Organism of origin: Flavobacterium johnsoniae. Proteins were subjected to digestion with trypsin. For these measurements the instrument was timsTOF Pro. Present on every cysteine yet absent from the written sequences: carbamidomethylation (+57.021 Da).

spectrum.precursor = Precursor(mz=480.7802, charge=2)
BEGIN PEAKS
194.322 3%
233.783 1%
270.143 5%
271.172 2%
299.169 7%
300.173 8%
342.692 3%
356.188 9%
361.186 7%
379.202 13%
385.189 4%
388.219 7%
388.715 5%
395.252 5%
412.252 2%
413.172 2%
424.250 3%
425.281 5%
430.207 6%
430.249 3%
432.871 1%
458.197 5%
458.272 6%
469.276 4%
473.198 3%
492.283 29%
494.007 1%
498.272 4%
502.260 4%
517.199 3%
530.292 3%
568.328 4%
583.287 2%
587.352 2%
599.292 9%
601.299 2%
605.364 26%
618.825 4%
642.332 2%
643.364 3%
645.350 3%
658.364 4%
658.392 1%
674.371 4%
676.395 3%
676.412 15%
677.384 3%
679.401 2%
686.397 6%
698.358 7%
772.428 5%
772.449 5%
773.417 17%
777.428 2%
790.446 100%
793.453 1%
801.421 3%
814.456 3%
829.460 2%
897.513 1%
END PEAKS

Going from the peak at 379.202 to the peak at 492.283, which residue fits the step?
A gap of 113.081 fits leucine or isoleucine (L/I), residue mass 113.084.

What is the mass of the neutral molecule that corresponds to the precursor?
It comes to 959.546 Da, via (m/z − 1.00728) × 2.

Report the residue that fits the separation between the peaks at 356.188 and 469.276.
The gap is 113.088, which matches leucine or isoleucine (L/I), residue mass 113.084.

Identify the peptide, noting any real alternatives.
GINALIMTK, probability 99%

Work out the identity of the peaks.
790.446 y7+, 492.283 y4+, 605.364 y5+, 773.417 y7-NH3+, 676.412 y6+, 379.202 y3+, 356.188 b4+, 299.169 internal-INA, 361.186 y3-H2O+, 772.449 y7-H2O+, 469.276 b5+, 814.456 b8+, 587.352 y5-H2O+, 412.252 internal-INAL, 658.392 y6-H2O+

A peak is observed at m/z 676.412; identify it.
At m/z 676.412: y6+, corresponding to the last 6 residues (ALIMTK), charge 1+.

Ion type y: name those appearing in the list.
y3, y4, y5, y6 and y7.

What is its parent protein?
Cyclohex-1-ene-1-carbonyl-CoA dehydrogenase (SAMN05444388_103441, A0A1M5LF86), residues 180 to 188; number of other genes with the same peptide: 1.